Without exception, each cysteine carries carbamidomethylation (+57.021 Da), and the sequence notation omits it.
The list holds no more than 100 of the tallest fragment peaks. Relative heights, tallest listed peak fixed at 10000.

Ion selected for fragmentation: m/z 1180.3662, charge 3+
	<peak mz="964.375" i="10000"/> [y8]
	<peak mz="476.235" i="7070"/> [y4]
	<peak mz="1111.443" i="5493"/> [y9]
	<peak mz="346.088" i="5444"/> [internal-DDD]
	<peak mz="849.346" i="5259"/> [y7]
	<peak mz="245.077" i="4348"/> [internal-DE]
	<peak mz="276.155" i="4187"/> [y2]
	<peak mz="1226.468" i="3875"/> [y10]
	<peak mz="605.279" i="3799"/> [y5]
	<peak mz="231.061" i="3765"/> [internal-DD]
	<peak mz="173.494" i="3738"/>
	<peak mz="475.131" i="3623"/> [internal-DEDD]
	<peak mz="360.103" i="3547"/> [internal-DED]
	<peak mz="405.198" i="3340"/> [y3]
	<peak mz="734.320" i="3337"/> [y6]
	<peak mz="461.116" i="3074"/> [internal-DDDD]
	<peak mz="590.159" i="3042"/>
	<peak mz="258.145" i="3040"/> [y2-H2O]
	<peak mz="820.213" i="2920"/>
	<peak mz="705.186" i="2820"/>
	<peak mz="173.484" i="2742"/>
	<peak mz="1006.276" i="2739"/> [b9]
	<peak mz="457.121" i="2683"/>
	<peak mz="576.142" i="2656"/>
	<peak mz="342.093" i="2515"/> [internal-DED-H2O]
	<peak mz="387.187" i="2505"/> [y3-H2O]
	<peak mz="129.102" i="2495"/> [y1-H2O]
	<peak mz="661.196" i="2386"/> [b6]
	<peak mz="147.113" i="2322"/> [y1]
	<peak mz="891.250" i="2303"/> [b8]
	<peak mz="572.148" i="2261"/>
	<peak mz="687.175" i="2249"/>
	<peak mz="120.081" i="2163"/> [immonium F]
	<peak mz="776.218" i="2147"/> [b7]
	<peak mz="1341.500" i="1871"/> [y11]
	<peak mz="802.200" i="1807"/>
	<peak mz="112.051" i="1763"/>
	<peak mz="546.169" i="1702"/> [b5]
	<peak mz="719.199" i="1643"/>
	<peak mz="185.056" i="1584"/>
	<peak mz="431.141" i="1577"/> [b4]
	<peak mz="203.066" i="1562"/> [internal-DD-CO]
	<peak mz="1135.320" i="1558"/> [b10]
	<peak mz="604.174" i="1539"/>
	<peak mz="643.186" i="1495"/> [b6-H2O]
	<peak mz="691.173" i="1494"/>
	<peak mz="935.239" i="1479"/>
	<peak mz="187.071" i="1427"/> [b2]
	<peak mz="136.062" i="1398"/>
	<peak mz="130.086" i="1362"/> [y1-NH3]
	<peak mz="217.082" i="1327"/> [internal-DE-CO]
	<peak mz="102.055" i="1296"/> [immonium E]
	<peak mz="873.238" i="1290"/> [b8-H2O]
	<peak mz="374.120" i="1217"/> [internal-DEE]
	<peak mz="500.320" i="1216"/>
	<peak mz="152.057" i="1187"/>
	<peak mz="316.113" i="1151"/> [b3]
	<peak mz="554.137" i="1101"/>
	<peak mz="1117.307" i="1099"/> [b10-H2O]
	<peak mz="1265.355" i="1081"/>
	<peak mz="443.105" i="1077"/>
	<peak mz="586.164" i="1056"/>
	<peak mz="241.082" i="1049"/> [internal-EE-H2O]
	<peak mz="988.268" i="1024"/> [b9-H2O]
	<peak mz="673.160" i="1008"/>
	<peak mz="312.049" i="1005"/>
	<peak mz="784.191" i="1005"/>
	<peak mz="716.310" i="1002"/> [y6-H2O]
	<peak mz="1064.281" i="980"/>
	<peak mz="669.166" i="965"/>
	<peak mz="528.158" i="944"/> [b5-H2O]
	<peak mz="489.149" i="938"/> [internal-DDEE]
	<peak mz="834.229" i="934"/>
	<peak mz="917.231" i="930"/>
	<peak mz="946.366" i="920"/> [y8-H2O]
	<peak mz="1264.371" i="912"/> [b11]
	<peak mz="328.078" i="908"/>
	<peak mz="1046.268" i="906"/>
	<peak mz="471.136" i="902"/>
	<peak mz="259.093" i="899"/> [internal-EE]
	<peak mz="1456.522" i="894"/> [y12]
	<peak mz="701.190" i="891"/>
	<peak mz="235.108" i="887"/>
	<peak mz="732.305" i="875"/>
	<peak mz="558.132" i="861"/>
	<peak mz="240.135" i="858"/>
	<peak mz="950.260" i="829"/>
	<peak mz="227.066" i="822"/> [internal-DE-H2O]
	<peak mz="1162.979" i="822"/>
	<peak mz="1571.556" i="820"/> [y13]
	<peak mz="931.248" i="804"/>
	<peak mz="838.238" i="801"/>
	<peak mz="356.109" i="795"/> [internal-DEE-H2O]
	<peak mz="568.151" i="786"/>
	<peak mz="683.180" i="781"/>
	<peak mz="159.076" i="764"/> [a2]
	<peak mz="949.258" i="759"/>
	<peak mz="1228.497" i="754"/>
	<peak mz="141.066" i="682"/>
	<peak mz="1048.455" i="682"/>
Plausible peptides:
* ADEDDDDDDEEDDDEDDDDDDFDDEEAEEK	high
Precursor mass error: +0.8 ppm; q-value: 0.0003; Termini: one end was not made by the enzyme

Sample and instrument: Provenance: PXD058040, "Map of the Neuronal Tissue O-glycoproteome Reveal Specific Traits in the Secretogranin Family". Sample source (organism): Homo sapiens. Sample conditions: strain: SH-SY5Y; material: conditioned culture medium (secretome); genotype: wild type; medium: serum-free RPMI. Cleavage enzyme: trypsin. Spectra from Orbitrap Fusion, fragmentation method HCD.